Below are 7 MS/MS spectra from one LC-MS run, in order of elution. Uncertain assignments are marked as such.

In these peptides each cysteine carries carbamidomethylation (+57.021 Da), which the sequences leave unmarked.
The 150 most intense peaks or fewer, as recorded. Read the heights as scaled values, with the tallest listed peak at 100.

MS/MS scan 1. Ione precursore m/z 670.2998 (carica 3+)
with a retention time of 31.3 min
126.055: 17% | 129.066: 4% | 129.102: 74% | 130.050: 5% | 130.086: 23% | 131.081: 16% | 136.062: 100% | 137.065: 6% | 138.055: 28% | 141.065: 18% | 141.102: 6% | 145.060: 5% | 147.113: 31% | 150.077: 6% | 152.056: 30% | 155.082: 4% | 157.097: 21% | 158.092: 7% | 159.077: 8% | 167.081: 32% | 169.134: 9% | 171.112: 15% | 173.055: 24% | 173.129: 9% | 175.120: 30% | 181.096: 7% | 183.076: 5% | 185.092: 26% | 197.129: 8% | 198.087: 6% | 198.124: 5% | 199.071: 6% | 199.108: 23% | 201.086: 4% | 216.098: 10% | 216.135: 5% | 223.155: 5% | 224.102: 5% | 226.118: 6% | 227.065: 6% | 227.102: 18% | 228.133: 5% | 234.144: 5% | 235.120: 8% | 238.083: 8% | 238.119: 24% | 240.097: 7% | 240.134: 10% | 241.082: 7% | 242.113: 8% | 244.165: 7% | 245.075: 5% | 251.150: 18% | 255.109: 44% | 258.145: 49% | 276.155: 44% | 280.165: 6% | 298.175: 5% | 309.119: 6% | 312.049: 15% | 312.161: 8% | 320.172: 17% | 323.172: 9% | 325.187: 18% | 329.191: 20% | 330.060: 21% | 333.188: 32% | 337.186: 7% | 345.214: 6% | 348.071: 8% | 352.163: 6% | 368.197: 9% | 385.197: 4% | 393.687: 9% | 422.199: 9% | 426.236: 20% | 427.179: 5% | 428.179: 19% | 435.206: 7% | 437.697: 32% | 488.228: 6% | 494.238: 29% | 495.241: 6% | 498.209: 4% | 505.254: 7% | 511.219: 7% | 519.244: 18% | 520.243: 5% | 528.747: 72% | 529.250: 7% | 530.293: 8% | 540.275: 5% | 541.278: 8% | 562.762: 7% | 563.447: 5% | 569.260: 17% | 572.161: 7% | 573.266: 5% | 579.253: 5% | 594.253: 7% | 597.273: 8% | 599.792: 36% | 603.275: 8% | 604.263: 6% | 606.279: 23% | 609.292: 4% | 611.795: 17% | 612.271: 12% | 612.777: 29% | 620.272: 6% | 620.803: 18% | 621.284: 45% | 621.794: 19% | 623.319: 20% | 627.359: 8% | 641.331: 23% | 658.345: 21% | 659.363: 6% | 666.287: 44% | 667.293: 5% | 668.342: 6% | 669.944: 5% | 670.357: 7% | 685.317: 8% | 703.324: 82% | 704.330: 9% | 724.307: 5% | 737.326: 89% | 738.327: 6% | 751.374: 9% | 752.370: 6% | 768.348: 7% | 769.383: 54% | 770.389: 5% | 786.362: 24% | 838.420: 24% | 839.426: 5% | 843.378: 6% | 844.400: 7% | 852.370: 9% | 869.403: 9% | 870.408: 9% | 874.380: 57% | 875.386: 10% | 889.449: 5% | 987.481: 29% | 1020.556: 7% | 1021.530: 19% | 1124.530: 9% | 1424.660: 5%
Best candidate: TPVQSQQPSATT[+79.9663]PSGADEK
Certainty: 90%
Could also be: TPVQSQQPS[+79.9663]ATTPSGADEK (confidence 5%)
Modified residues: phosphorylation on T12; Precursor error: -0.5 ppm; Share of listed intensity explained: 29%; Cleavages seen: 10 of 18
Matched peaks, assuming the first: y1-H2O (129.102), y1-NH3 (130.086), y1 (147.113), a2 (171.112), b2-H2O (181.096), internal-SGA-H2O (198.087), b2 (199.108), internal-SGA (216.098), internal-PSG-H2O (224.102), internal-PSG (242.113), y2-H2O (258.145), y2 (276.155), b3-H2O (280.165), b3 (298.175), internal-PVQ (325.187), y7 2+ (352.163), y8-H3PO4 2+ (393.687), b4 (426.236), internal-PSGAD (428.179), y5 (519.244), y5 isotope (520.243), internal-PVQSQ (540.275), y17 3+ (604.263), y6 (606.279), b6-H2O (623.319), b6 (641.331), y7-H2O (685.317), y7 (703.324), y7 isotope (704.330), b7-H2O (751.374), b7 (769.383), b7 isotope (770.389), y8-H3PO4 (786.362)

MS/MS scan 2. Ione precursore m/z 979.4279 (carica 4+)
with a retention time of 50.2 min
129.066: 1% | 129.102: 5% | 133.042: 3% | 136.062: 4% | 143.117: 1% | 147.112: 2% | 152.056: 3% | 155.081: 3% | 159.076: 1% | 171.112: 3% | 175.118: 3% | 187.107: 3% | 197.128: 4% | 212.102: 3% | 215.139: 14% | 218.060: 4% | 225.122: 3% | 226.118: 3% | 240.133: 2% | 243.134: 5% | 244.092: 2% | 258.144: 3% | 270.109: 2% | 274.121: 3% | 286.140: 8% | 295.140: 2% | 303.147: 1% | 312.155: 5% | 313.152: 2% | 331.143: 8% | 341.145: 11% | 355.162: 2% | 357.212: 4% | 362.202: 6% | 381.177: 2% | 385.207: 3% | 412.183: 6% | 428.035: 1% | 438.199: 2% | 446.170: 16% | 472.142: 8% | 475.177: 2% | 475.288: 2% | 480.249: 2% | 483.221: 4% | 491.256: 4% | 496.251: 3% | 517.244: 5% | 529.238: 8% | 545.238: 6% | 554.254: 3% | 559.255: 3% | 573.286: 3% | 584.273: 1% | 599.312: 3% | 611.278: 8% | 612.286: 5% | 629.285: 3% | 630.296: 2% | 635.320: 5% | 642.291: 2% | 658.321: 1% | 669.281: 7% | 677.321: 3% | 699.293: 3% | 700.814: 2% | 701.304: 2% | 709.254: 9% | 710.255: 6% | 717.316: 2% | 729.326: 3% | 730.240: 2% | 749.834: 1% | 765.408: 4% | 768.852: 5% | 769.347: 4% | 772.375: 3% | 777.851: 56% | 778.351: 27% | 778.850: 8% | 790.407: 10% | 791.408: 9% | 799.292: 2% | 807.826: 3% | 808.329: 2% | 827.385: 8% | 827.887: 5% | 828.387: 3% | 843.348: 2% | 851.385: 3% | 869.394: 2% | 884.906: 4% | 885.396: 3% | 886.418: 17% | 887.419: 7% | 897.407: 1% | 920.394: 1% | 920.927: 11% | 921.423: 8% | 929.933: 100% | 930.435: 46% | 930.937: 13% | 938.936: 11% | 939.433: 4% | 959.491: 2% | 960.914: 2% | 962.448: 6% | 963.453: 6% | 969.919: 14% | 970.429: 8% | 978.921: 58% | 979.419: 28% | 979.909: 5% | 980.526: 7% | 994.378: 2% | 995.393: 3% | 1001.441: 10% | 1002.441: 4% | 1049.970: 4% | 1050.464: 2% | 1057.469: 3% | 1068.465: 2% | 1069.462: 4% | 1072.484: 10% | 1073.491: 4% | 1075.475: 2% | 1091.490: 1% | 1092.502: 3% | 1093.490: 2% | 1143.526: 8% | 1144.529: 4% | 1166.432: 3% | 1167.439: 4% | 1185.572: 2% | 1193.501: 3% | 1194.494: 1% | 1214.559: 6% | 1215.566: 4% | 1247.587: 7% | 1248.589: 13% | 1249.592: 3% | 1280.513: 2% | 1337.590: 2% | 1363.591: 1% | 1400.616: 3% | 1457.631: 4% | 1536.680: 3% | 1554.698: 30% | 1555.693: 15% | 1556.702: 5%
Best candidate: ELSSGQDVAHS[+79.9663]PQESALCGLDVPGGEAAADGGHCLSQK
Certainty: 60%
Could also be: ELSSGQDVAHSPQES[+79.9663]ALCGLDVPGGEAAADGGHCLSQK (confidence 20%); ELS[+79.9663]SGQDVAHSPQESALCGLDVPGGEAAADGGHCLSQK (confidence 15%); ELSS[+79.9663]GQDVAHSPQESALCGLDVPGGEAAADGGHCLSQK (confidence 5%)
Matched peaks, assuming the first: y1-H2O (129.102), imm C(cam) (133.042), y1 (147.112), internal-PGG (212.102), a2 (215.139), b2-H2O (225.122), b2 (243.134), internal-GGE (244.092), y2-NH3 (258.144), internal-DVA (286.140), b3-H2O (312.155), internal-LCG (331.143), internal-PGGE (341.145), internal-PQE (355.162), y3 (362.202), internal-GLDV (385.207), internal-PGGEA (412.183), internal-CGLD (446.170), y4 (475.288), internal-PGGEAA (483.221), b6-H2O (584.273), y5 (635.320), b7-H2O (699.293), y14 2+ (700.814), y15 2+ (729.326), y16-H2O 2+ (768.852), y16-H2O 2+ isotope (769.347), y6 (772.375), y16 2+ (777.851), y16 2+ isotope (778.351), y16 2+ 2nd isotope (778.850), b15-H2O 2+ (807.826), b15-H2O 2+ isotope (808.329), y17 2+ (827.385), y17 2+ isotope (827.887), y17 2+ 2nd isotope (828.387), b16-H2O 2+ (843.348), b9-H2O (869.394), y18 2+ (884.906), y8 (886.418), y8 isotope (887.419), y9 (1001.441), y9 isotope (1002.441), y21 2+ (1049.970), y21 2+ isotope (1050.464), y10 (1072.484), y10 isotope (1073.491), b11-H3PO4 (1093.490), y11 (1143.526), y11 isotope (1144.529), y12 (1214.559), y12 isotope (1215.566), b27-H3PO4 2+ (1337.590), y14 (1400.616), y15 (1457.631), y16-H2O (1536.680), y16 (1554.698), y16 isotope (1555.693), y16 2nd isotope (1556.702)

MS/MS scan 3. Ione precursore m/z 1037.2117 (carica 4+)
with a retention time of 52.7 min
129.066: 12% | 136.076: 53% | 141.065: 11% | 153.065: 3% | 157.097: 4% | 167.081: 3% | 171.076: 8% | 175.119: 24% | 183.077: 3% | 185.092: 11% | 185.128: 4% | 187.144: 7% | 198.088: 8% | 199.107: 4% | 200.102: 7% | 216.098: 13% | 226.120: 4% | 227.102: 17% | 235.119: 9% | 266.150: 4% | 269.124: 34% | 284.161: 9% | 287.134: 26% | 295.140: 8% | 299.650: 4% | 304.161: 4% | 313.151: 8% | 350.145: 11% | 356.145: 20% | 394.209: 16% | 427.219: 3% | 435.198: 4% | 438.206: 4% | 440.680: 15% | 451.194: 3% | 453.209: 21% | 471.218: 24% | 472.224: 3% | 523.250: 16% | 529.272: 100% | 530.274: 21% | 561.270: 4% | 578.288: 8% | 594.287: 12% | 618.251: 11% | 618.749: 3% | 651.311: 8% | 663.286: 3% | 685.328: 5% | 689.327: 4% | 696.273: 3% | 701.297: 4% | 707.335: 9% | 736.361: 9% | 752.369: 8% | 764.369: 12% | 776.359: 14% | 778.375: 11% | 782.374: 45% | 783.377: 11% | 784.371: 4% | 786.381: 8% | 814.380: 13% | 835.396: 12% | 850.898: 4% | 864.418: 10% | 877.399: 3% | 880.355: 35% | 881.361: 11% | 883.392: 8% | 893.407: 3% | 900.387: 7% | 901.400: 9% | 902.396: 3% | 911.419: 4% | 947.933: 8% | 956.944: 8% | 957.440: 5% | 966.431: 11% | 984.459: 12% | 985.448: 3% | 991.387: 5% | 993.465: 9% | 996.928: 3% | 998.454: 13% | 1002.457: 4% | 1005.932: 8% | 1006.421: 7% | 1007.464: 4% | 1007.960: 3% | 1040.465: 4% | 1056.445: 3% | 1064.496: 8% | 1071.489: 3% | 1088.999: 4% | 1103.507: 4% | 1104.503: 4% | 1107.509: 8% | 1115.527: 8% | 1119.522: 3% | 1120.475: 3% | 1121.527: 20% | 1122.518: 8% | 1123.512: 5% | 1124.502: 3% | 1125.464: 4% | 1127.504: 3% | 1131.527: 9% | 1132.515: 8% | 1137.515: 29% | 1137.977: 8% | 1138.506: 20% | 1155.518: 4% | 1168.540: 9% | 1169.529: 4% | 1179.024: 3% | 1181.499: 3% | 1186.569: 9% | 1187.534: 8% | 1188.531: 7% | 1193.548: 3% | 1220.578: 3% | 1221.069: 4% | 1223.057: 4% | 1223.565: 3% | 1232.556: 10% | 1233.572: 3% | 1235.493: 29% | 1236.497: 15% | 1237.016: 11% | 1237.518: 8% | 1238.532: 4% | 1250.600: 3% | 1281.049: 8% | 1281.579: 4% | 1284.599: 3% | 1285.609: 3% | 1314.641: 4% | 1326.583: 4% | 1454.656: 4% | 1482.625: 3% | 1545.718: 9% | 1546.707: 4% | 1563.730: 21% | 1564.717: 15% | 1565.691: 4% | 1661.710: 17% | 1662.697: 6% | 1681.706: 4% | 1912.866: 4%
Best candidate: ASQPSPPAQEAGYSTLAQSYTPDHPSELPEEPSS[+79.9663]PQER
Certainty: 70%
Could also be: ASQPSPPAQEAGYSTLAQSYTPDHPSELPEEPS[+79.9663]SPQER (confidence 25%)
Matched peaks, assuming the first: internal-AG (129.066), imm Y (136.076), b2-H2O (141.065), internal-PS-CO (157.097), internal-PS-H2O (167.081), y1 (175.119), internal-PS (185.092), internal-LA (185.128), internal-SQ-H2O (198.088), internal-TP (199.107), internal-AQ (200.102), internal-SQ (216.098), internal-QP (226.120), internal-PE (227.102), internal-HP (235.119), internal-PPA (266.150), b3-H2O (269.124), b3 (287.134), internal-SQP-H2O (295.140), y5-H3PO4 2+ (299.650), y2 (304.161), internal-SQP (313.151), internal-PDH (350.145), internal-PEE (356.145), internal-PPAQ (394.209), internal-PSEL (427.219), y7 2+ (440.680), internal-TPDH (451.194), b5-H2O (453.209), b5 (471.218), b5 isotope (472.224), internal-PPAQE (523.250), y4 (529.272), y4 isotope (530.274), internal-PPAQEA (594.287), y10 2+ (618.251), y10 2+ isotope (618.749), y6-H3PO4 (685.328), y5 (696.273), b8 (736.361), y7-H3PO4 (782.374), y7-H3PO4 isotope (783.377), y15-H3PO4 2+ (850.898), b9 (864.418), y7 (880.355), y7 isotope (881.361), y8-H3PO4 (911.419), y17-H3PO4 2+ (956.944), y17-H3PO4 2+ isotope (957.440), y8-H2O (991.387), b10 (993.465), y17-H2O 2+ (996.928), y17 2+ (1005.932), y18-H3PO4 2+ (1007.464), y18-H3PO4 2+ isotope (1007.960), y9-H3PO4 (1040.465), y18 2+ (1056.445), b11 (1064.496), y19-H3PO4 2+ (1088.999), b12-H2O (1103.507), b12-NH3 (1104.503), b12 (1121.527), y20-H3PO4 2+ (1132.515), y19 2+ (1137.977), y20 2+ (1181.499), y10 (1235.493), y10 isotope (1236.497), y21-NH3 2+ (1237.016), y21-NH3 2+ isotope (1237.518), y11-H3PO4 (1250.600), y22 2+ (1281.049), b13 (1284.599), b13 isotope (1285.609), b26-NH3 2+ (1326.583), b15-H2O (1454.656), y14-H3PO4 (1563.730), y14 (1661.710), y17-H3PO4 (1912.866)

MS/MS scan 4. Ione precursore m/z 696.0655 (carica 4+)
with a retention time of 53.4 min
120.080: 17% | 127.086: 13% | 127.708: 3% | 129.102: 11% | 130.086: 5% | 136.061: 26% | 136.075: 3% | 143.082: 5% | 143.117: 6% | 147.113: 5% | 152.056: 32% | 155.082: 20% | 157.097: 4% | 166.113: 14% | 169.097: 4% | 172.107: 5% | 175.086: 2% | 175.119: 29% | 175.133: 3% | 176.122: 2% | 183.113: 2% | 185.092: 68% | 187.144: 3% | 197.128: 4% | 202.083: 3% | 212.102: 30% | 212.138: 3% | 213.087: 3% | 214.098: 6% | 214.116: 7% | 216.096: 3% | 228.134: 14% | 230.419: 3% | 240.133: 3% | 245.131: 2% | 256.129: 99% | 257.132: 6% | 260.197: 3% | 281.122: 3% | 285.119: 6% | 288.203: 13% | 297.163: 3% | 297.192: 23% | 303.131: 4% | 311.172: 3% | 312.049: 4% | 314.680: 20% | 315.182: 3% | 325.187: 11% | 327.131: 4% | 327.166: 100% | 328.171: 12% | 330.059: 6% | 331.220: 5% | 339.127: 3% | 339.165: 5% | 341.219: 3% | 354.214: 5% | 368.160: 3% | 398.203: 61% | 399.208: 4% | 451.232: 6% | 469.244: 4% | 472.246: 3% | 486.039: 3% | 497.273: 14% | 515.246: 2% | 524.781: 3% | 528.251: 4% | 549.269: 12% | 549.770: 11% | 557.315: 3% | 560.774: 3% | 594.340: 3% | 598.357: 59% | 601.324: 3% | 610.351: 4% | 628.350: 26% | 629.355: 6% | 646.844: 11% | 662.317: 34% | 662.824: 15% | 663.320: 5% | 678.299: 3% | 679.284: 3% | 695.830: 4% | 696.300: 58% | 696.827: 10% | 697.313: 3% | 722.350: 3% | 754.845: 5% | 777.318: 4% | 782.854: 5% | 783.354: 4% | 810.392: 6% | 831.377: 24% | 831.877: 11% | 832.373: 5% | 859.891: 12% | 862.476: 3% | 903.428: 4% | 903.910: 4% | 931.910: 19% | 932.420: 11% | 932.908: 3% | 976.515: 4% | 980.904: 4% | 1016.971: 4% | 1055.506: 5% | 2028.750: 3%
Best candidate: [+42.0106]-AAAAAVGPGLGSGPGDS[+79.9663]PEGPEADAPERR
Certainty: 99%
Modified residues: acetylation on the N-terminus and phosphorylation on S17; Precursor error: -2.7 ppm; Share of listed intensity explained: 60%; Cleavages seen: 12 of 28
Matched peaks: internal-GP-CO (127.086), internal-AA (143.082), internal-GP (155.082), a2 (157.097), y2 2+ (166.113), internal-AP (169.097), y1 (175.119), y1 isotope (176.122), b2 (185.092), internal-GSG (202.083), internal-GPG (212.102), a3 (228.134), b3 (256.129), b3 isotope (257.132), internal-VGPG (311.172), y5 2+ (314.680), y5 2+ isotope (315.182), internal-AVGP (325.187), internal-GPGD (327.131), b4 (327.166), b4 isotope (328.171), y2 (331.220), b5 (398.203), b5 isotope (399.208), b6 (497.273), y10 2+ (549.269), y10 2+ isotope (549.770), y4 (557.315), y5 (628.350), y5 isotope (629.355), y12 2+ (662.317), y12 2+ isotope (662.824), y15-H3PO4 2+ (782.854), y15-H3PO4 2+ isotope (783.354), y16-H3PO4 2+ (831.377), y16-H3PO4 2+ isotope (831.877), y16-H3PO4 2+ 2nd isotope (832.373), y17-H3PO4 2+ (859.891), y19-H3PO4 2+ (931.910), y19 2+ (980.904), y21-H3PO4 2+ (1016.971)

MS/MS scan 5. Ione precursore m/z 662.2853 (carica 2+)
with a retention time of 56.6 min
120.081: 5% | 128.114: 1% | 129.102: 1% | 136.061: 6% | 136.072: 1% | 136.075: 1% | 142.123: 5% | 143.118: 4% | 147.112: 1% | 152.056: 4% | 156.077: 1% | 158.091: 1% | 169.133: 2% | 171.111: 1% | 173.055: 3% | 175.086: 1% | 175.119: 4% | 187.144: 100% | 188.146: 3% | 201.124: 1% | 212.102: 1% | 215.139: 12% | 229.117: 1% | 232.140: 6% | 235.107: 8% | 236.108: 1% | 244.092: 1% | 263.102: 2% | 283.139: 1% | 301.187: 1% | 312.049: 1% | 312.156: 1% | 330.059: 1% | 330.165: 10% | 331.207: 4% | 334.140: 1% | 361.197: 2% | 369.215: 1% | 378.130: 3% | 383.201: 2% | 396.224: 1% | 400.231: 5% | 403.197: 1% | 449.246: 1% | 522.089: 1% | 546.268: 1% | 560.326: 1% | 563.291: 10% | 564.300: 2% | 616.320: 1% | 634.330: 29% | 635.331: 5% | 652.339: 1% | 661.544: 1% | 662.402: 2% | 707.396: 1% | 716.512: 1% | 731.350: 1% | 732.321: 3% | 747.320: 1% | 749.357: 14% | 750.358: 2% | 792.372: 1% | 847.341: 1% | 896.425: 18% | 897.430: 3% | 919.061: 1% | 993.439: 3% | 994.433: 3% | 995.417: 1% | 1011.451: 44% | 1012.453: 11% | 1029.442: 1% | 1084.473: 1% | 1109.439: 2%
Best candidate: TIDFDAYS[+79.9663]VGR
Certainty: 99%
Modified residues: phosphorylation on S8; Precursor error: +1.2 ppm; Share of listed intensity explained: 83%; Cleavages seen: 6 of 10
Matched peaks: imm F (120.081), imm Y (136.075), y1-NH3 (158.091), y1 (175.119), a2 (187.144), a2 isotope (188.146), internal-ID-CO (201.124), b2 (215.139), internal-ID (229.117), y2 (232.140), internal-AY (235.107), internal-AY isotope (236.108), internal-DF (263.102), b3-H2O (312.156), b3 (330.165), y3 (331.207), internal-FDA (334.140), internal-DFD (378.130), y4-H3PO4 (400.231), y5-H3PO4 (563.291), y6-H3PO4 (634.330), y6-H3PO4 isotope (635.331), y7-H3PO4 (749.357), y7-H3PO4 isotope (750.358), y7 (847.341), y8-H3PO4 (896.425), y8-H3PO4 isotope (897.430), y9-H3PO4 (1011.451), y9-H3PO4 isotope (1012.453), y9 (1109.439)

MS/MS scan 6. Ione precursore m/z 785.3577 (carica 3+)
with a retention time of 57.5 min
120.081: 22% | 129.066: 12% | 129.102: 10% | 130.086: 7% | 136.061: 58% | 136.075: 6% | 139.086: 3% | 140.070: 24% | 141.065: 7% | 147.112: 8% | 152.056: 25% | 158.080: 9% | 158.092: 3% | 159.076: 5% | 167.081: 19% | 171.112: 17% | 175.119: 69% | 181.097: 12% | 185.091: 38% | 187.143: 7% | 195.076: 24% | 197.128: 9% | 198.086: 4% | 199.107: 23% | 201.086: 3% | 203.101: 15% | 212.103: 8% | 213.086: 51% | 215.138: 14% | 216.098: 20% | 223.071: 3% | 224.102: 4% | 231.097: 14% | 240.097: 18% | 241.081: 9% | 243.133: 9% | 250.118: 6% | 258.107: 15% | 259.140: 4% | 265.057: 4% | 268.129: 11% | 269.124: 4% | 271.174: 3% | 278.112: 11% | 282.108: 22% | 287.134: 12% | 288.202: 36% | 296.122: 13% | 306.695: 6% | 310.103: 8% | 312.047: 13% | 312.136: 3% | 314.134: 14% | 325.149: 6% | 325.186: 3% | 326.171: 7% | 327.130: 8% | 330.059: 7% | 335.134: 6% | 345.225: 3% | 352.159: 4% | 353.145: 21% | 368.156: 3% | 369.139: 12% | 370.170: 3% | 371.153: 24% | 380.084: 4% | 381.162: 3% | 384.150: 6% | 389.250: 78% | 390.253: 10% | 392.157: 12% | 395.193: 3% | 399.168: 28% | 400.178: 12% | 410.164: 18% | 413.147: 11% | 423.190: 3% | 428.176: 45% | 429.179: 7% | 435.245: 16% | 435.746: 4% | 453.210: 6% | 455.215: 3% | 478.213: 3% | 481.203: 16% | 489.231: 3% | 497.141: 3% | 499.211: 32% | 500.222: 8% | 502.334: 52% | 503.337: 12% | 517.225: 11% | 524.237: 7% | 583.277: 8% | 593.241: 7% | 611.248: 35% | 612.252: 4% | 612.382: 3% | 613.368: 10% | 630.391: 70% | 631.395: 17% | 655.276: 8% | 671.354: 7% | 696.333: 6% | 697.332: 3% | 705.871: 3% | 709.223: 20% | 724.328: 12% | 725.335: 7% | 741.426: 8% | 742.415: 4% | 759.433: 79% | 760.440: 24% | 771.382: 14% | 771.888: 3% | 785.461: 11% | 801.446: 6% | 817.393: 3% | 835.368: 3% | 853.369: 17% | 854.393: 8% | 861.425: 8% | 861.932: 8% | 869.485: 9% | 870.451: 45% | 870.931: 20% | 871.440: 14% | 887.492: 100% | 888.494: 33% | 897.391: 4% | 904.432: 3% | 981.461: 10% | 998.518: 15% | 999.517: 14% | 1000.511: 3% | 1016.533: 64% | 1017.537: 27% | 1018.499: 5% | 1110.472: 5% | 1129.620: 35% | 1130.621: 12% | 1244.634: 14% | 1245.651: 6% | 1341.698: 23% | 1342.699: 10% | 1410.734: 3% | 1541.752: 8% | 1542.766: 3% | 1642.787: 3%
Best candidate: ETTGGAPTMS[+79.9663]PDLEQEQLTIR
Certainty: 98%
Modified residues: phosphorylation on S10; Precursor error: +0.2 ppm; Share of listed intensity explained: 60%; Cleavages seen: 13 of 20
Matched peaks: internal-GA (129.066), internal-TG-H2O (141.065), y1-NH3 (158.092), internal-TG (159.076), internal-PT-CO (171.112), y1 (175.119), internal-PT-H2O (181.097), internal-LT-CO (187.143), internal-LT-H2O (197.128), internal-TGG-H2O (198.086), internal-PT (199.107), a2 (203.101), b2-H2O (213.086), internal-LT (215.138), internal-TGG (216.098), b2 (231.097), internal-EQ-H2O (240.097), internal-LE (243.133), internal-EQ (258.107), internal-S[+79.9663]P (265.057), y2-NH3 (271.174), internal-TGGA (287.134), y2 (288.202), y5-H2O 2+ (306.695), b3-H2O (314.134), internal-PDL (326.171), b4-H2O (371.153), internal-S[+79.9663]PD (380.084), y3 (389.250), y3 isotope (390.253), b5-H2O (428.176), b5-H2O isotope (429.179), y7-H2O 2+ (435.245), y7-H2O 2+ isotope (435.746), internal-PDLE (455.215), a6 (489.231), b6-H2O (499.211), y4 (502.334), y4 isotope (503.337), b6 (517.225), y5-H2O (612.382), y5-NH3 (613.368), y5 (630.391), y5 isotope (631.395), y11 2+ (671.354), internal-PTMS[+79.9663]PD (709.223), y6-H2O (741.426), y6 (759.433), y6 isotope (760.440), y13-H3PO4 2+ (771.382), y13-H3PO4 2+ isotope (771.888), y7-H2O (869.485), y7 (887.492), y7 isotope (888.494), y8-H2O (998.518), y8-H2O isotope (999.517), y8-H2O 2nd isotope (1000.511), y8 (1016.533), y8 isotope (1017.537), y9 (1129.620), y9 isotope (1130.621), y10 (1244.634), y11 (1341.698), y11 isotope (1342.699), y13-H3PO4 (1541.752), y13-H3PO4 isotope (1542.766)

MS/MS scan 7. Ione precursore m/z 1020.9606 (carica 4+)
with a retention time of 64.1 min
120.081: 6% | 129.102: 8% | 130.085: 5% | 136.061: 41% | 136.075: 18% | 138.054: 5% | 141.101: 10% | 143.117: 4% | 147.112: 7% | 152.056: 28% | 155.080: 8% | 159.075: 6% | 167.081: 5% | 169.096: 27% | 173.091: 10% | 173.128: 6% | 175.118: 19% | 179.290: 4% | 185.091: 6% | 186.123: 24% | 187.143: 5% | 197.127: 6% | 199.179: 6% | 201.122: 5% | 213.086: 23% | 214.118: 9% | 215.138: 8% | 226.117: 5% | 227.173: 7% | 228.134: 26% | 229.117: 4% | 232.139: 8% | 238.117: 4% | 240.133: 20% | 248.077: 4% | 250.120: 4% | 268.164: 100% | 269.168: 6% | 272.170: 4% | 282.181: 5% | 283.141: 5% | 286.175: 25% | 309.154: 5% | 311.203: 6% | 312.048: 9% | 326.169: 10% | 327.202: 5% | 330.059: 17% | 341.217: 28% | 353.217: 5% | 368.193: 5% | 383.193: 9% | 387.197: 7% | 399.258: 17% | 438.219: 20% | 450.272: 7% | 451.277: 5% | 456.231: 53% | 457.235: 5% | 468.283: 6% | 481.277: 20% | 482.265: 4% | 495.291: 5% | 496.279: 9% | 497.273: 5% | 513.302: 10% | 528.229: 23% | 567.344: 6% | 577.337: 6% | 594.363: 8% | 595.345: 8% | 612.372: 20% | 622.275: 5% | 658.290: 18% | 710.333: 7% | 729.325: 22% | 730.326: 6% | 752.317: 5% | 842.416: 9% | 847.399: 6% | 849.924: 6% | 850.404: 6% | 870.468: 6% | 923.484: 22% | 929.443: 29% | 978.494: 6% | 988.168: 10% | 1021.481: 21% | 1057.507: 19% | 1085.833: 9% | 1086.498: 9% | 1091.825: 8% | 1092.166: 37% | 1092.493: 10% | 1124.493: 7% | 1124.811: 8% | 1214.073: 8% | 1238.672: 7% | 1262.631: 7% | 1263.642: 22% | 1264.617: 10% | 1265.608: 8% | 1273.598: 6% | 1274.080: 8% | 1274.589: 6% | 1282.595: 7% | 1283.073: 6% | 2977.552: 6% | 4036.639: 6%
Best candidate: ATLLNVPDLS[+79.9663]DSIHS[+79.9663]ANASERDDISEIQSLASDHSGR
Certainty: 15%
Could also be: ATLLNVPDLS[+79.9663]DSIHSANASERDDIS[+79.9663]EIQSLASDHSGR (confidence 15%); ATLLNVPDLSDS[+79.9663]IHSANASERDDIS[+79.9663]EIQSLASDHSGR (confidence 15%); ATLLNVPDLS[+79.9663]DSIHSANAS[+79.9663]ERDDISEIQSLASDHSGR (confidence 15%)
Matched peaks, assuming the first: b2-H2O (155.080), b2 (173.091), y1 (175.118), y2 (232.139), b3-H2O (268.164), b3-H2O isotope (269.168), b3 (286.175), internal-PDL (326.169), internal-LNV (327.202), internal-LLN (341.217), b4 (399.258), y4-H2O (438.219), y4 (456.231), y4 isotope (457.235), b5-H2O (495.291), b5-NH3 (496.279), b5 (513.302), b6-H2O (594.363), b6-NH3 (595.345), b6 (612.372), y6 (658.290), y7 (729.325), y7 isotope (730.326), y8 (842.416), y9 (929.443), y10 (1057.507), y30 3+ (1124.811), y23-H3PO4 2+ (1214.073), y12-NH3 (1282.595)

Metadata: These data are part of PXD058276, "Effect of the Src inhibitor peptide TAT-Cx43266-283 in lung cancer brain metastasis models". The sample is from Mus musculus. The sample: extract: phosphopeptides (titanium dioxide enrichment). Peptides were generated by digestion with trypsin. Instrument = Q Exactive.